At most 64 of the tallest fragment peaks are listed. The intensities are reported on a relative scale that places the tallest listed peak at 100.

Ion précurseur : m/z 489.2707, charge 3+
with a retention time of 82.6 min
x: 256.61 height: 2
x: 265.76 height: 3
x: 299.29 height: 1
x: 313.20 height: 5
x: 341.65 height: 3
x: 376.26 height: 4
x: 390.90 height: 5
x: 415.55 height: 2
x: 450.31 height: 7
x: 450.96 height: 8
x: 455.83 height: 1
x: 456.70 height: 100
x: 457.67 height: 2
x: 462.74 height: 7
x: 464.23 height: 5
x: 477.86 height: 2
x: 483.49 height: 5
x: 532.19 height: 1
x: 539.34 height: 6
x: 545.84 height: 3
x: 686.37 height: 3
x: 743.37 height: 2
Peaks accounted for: 376.26: y1 +K(+229.16), 539.34: y2 +Y, 686.37: y3 +F, 743.37: y4 +G, 390.90: b5 2+, 464.23: b6 2+ +F, 545.84: b7 2+ +Y, 256.61: b3-H3PO4 2+, 313.20: b4-H3PO4 2+, 341.65: b5-H3PO4 2+, 456.70: parent-H3PO4 3+, 483.49: parent-H2O 3+
First choice: (+229.16)-RGS(+79.97)LGFYK(+229.16)
Conf.: 99%
Formula: C59[13C]8H107N14[15N]2O18P
Calculated mass: 1464.7896 Da
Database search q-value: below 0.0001
Species: Mus musculus

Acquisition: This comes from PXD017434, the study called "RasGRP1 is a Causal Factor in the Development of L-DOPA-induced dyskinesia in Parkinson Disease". The sample under study is from Mus musculus. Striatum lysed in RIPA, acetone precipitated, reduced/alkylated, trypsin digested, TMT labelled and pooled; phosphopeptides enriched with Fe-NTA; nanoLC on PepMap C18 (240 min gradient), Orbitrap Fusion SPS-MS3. Recorded for this sample: material: striatum; treatment: L-DOPA; extract: phosphopeptide enrichment (Fe-NTA). Proteins were cut into peptides with trypsin. Spectra from Orbitrap Fusion, fragmentation method CID. Fragments were measured at unit resolution, so match them within 0.5 m/z.